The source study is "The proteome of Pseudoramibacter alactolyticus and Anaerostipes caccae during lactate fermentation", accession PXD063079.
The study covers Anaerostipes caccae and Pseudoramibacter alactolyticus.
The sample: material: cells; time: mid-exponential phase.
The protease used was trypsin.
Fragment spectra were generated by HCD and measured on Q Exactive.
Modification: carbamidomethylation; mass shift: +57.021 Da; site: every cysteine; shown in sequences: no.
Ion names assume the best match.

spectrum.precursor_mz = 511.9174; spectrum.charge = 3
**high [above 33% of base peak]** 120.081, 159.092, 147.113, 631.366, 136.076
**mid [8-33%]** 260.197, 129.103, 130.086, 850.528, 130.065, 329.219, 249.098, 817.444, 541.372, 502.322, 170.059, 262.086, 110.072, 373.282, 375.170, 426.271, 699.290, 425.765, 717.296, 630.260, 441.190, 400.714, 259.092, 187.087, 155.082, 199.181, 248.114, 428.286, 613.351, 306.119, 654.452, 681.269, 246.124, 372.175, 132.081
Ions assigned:
147.113 → y1 +K
260.197 → y2 +L
373.282 → y3 +L
502.322 → y4 +E
631.366 → y5 +E
817.444 → y6 +W
630.260 → b6
717.296 → b7 +S
129.103 → y1-H2O
130.086 → y1-NH3
613.351 → y5-H2O
400.714 → y6-NH3++
248.114 → b2-H2O
249.098 → b2-NH3
306.119 → b3-NH3
699.290 → b7-H2O
259.092 → int(EE)
372.175 → int(EEL)
110.072 → imm H
136.076 → imm Y
159.092 → imm W
Suggested sequence: QHGYSGSWEELLK - very strong, 99%
Calculated monoisotopic mass: 1532.7260 Da | Bonds covered: 7 of 12 | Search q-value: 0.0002 | Protein match: PHP domain protein (ANACAC_02841, B0MH79) | Residues: 286-298 | Observed mass: 1532.730 Da | Order not shown by the fragments: Q1-G6